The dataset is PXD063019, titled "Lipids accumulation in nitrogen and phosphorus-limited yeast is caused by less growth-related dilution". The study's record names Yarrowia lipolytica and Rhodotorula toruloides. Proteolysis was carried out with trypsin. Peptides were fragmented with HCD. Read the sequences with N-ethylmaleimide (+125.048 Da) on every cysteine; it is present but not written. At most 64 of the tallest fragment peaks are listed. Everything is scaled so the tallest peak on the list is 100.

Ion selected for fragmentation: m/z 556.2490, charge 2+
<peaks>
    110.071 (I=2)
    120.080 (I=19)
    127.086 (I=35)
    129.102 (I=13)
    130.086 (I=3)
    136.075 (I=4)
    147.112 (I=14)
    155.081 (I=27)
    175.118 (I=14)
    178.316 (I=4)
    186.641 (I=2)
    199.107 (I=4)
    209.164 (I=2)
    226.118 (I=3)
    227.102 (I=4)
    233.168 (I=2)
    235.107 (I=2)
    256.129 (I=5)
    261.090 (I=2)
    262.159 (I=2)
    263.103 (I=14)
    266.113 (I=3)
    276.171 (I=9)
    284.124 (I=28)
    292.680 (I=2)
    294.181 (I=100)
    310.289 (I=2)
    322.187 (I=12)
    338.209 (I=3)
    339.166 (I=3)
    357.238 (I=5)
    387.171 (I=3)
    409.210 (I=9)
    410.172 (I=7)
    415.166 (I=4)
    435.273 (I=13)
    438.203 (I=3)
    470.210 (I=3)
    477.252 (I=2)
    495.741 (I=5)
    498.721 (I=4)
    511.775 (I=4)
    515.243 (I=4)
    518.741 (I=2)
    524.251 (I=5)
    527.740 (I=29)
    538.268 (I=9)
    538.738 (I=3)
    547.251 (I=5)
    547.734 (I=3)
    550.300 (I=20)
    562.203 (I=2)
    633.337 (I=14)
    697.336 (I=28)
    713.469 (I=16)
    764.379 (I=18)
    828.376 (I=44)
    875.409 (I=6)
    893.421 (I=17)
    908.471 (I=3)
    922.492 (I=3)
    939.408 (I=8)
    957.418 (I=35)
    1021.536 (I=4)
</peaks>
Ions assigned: 175.118 y1, 322.187 y2, 435.273 y3, 550.300 y4, 697.336 y5, 828.376 y6, 957.418 y7, 527.740 y8^2, 155.081 b2, 284.124 b3, 415.166 b4, 562.203 b5, 633.337 y5-CH4SO, 764.379 y6-CH4SO, 893.421 y7-CH4SO, 939.408 y7-H2O, 470.210 y7-H2O^2, 495.741 y8-CH4SO^2, 266.113 b3-H2O, 127.086 a2, 256.129 a3, 387.171 a4, 524.251 precursor-CH4SO^2, 547.734 precursor-NH3^2, 199.107 int PE-CO, 227.102 int PE, 261.090 int EM, 120.080 Imm-F
Sequence: GPEMM[+15.9949]DLFR 99%
Modifications: oxidation on M5 | Mass error: -0.3 ppm | Explained intensity: 60% | Backbone bonds with an ion: 8 of 8 | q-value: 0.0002